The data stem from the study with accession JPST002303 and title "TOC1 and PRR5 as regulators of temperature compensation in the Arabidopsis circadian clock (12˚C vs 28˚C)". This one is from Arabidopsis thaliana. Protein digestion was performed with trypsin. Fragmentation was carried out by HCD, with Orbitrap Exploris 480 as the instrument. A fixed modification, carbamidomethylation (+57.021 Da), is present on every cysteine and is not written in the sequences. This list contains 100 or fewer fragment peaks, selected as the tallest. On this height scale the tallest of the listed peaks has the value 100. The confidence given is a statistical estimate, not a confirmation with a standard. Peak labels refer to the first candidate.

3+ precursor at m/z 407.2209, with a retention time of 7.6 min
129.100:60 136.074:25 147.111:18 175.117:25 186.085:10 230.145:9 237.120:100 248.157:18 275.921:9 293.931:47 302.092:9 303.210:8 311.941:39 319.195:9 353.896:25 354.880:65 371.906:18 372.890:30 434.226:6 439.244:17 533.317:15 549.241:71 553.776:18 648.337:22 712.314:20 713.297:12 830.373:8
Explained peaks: 175.117: y1; 303.210: y2; 533.317: y4; 648.337: y5; 439.244: y7++; 553.776: y9++
Plausible peptides:
* INDTKDVMKR (90%)
Elemental formula: C50H90N16O17S; Calculated monoisotopic mass: 1218.6391 Da; Mass error: +1.5 ppm; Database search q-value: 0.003; Neutral mass: 1218.641 Da; Stretches of unproven order: N2-D3, T4-K5, V7-M8